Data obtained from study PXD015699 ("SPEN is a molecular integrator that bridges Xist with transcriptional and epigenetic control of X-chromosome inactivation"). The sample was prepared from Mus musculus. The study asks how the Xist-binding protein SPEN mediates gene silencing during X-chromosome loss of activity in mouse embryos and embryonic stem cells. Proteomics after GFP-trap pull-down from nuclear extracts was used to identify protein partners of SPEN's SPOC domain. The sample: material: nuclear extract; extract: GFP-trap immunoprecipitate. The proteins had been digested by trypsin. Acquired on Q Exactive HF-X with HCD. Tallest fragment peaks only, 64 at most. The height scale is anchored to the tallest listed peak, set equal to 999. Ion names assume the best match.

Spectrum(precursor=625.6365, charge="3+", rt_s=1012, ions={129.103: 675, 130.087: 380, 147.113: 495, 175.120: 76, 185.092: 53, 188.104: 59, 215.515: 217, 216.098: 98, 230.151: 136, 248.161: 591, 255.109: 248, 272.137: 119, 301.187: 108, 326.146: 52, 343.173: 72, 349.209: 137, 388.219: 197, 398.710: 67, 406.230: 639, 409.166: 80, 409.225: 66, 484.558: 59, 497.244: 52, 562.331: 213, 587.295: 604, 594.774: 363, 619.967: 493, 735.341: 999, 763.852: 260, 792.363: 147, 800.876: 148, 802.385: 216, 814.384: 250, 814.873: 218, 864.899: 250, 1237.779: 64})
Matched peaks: 147.113: y1 | 248.161: y2 | 349.209: y3 | 406.230: y4 | 802.385: y17^2 | 587.295: y18^3 | 272.137: b2 | 343.173: b3 | 398.710: b7^2 | 735.341: b15^2 | 763.852: b16^2 | 864.899: b18^2 | 129.103: y1-H2O | 130.087: y1-NH3 | 230.151: y2-H2O | 388.219: y4-H2O | 255.109: b2-NH3 | 326.146: b3-NH3 | 619.967: prec-NH3^3 | 188.104: int SQ-CO | 216.098: int SQ
Candidate sequences:
* DRAPAERGGAGTSQDGTTK - 90%
Modified residues: none | Calculated monoisotopic mass: 1873.8878 Da | Mass error: -0.1 ppm | Cleavages seen: 8 of 18 | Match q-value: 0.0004 | Taxon: Mus musculus | Stretches of unproven order: P4-R7, G8-D15